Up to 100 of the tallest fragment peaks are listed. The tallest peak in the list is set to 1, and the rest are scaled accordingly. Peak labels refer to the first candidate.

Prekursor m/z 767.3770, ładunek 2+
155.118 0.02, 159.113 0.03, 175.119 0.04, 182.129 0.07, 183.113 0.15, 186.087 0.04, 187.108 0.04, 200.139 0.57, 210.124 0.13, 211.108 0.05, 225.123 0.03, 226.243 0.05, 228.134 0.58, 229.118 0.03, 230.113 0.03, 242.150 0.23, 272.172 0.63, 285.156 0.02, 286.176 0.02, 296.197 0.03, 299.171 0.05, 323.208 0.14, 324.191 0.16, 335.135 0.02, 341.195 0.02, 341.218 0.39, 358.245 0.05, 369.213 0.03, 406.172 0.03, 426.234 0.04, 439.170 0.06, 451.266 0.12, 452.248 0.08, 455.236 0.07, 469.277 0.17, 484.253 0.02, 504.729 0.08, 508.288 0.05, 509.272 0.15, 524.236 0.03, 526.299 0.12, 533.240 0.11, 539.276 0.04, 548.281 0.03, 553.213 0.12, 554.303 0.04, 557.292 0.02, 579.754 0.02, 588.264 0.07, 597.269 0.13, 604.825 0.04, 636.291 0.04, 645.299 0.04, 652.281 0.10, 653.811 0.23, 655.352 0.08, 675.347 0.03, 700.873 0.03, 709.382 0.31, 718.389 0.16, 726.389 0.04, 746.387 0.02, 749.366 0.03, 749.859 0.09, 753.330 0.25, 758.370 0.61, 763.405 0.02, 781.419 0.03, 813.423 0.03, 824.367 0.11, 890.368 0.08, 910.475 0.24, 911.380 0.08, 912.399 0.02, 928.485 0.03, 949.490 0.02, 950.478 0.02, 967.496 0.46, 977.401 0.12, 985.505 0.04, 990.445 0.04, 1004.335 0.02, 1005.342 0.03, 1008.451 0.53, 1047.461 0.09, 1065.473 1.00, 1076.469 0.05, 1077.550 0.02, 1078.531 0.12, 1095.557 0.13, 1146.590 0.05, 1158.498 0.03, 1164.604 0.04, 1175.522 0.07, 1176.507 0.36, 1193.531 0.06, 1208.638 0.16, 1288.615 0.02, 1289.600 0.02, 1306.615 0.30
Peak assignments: {"y1": 175.12, "QG internal": 186.09, "a2": 200.14, "b2-H2O": 210.12, "b2-NH3": 211.11, "b2": 228.13, "LQ internal": 242.15, "y2": 272.17, "LQG internal": 299.17, "b3-H2O": 323.21, "b3-NH3": 324.19, "y3-H3PO4": 341.20, "b3": 341.22, "y3": 439.17, "b4-H2O": 451.27, "b4-NH3": 452.25, "y4-H3PO4": 455.24, "b4": 469.28, "y10-H3PO4^2": 484.25, "y9^2": 504.73, "b5-H2O": 508.29, "b5-NH3": 509.27, "y10-H2O^2": 524.24, "b5": 526.30, "y10^2": 533.24, "y11-H3PO4^2": 548.28, "y4": 553.21, "y5-H3PO4": 554.30, "y11-H2O^2": 588.26, "y11^2": 597.27, "y12-H3PO4^2": 604.83, "y12-NH3^2": 645.30, "y5": 652.28, "y12^2": 653.81, "y6-H3PO4": 655.35, "precursor-H3PO4^2": 718.39, "y7-H3PO4": 726.39, "y6": 753.33, "precursor-H2O^2": 758.37, "b8-H2O": 763.41, "b8": 781.42, "y8-H3PO4": 813.42, "y7": 824.37, "y9-H3PO4": 910.48, "y10-H3PO4": 967.50, "y9-H2O": 990.45, "y9": 1008.45, "y10-H2O": 1047.46, "y10": 1065.47, "y11-H3PO4": 1095.56, "b12-H3PO4": 1164.60, "y11-H2O": 1175.52, "y11-NH3": 1176.51, "y11": 1193.53, "y12-H3PO4": 1208.64, "y12-H2O": 1288.62, "y12-NH3": 1289.60, "y12": 1306.62}
Top hit: QVLQGPSATVNS(+79.97)PR
P(correct): 99%
PTMs: phosphorylation on S12 | Formula: C61H105N20O24P | Calculated monoisotopic mass: 1532.7348 Da | Precursor error: +3.0 ppm | Intensity explained: 82% | Cleavages seen: 11 of 13 | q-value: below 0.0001 | Precursor neutral mass: 1532.739 Da | Stretches of unproven order: Q1-V2, P6-S7
Likely also present: IDTQVSPEEMNDR, charge 2, m/z 767.35; its peaks: b2 229.12, b5 557.29, y7 890.37, y8 977.40, y9 1076.47

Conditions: The material is from Arabidopsis thaliana. Recorded for this sample: strain: Col-0; genotype: wild type; material: shoot; treatment: abscisic acid (ABA); dose: 50 µM; time: 90 min; extract: phosphopeptide enrichment (HAMMOC). The proteins had been digested by trypsin. The instrument was Q Exactive, and the fragmentation method was HCD.